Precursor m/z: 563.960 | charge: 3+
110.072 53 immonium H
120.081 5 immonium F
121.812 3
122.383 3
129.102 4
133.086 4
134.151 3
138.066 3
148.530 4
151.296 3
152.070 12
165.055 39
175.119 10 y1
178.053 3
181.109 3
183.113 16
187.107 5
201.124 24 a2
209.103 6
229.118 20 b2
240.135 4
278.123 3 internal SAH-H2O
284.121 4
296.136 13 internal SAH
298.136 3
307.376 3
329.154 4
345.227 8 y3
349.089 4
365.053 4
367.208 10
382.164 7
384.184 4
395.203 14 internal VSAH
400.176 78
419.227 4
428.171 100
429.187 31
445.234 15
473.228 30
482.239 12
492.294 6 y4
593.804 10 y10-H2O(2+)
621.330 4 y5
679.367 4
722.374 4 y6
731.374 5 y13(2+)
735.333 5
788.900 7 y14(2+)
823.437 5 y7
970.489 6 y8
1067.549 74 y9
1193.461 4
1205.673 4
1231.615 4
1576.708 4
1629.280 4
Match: LDVSAHPFTTEFGIR
Estimated probability: 0.99
Modifications: none; Cleavages seen: 10 of 14; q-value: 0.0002; Source protein: Thermostable carboxypeptidase 1 (PF0456, Q8U3L0); Protein's organism: Pyrococcus furiosus; Measured neutral mass: 1688.858 Da

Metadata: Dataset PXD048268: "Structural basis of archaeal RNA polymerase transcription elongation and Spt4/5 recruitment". This one is from Pyrococcus furiosus. Recorded for this sample: strain: HisOnly; material: His-tag affinity eluate from cell lysate; genotype: plasmid expressing 6xHis-tag only; treatment: pulldown bait: His-tag only (control); time: 12 hours growth; medium: half-strength SME with yeast extract, peptone, pyruvate; setting: 95 °C, anaerobic. The digesting enzyme was trypsin. Source instrument: Q Exactive HF.